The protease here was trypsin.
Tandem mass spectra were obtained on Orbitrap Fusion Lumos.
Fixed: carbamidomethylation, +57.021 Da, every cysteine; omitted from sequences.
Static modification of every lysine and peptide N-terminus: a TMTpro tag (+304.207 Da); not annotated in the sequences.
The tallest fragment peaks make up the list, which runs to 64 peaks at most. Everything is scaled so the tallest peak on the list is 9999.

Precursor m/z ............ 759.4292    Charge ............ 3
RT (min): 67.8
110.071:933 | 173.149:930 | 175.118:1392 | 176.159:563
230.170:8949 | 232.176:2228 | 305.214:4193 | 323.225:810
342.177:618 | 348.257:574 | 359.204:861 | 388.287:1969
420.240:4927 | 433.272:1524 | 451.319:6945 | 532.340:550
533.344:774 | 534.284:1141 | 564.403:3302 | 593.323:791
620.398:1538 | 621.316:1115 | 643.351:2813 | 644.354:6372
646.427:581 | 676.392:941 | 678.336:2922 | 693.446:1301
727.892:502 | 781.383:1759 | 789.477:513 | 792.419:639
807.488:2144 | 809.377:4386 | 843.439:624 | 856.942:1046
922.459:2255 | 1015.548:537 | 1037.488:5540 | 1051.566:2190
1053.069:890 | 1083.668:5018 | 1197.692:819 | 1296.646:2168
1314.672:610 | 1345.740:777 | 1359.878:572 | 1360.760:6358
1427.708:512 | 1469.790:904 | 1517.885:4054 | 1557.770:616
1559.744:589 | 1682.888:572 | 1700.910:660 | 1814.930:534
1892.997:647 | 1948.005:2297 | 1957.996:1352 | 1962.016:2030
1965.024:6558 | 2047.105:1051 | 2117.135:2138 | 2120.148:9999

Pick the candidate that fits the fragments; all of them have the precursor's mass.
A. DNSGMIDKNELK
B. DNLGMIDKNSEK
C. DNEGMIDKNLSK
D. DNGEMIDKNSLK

Selected: A, DNSGMIDKNELK.

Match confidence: 99%
Identified fragments: 305.214 (whole tag) | 420.240 (b1) | 451.319 (y1) | 534.284 (b2) | 564.403 (y2) | 593.323 (a3) | 620.398 (y5++) | 621.316 (b3) | 676.392 (internal KNE) | 678.336 (b4) | 693.446 (y3) | 781.383 (a5) | 789.477 (y4-H2O) | 792.419 (b9++) | 807.488 (y4) | 809.377 (b5) | 856.942 (b10++) | 922.459 (b6) | 1037.488 (b7) | 1469.790 (b8)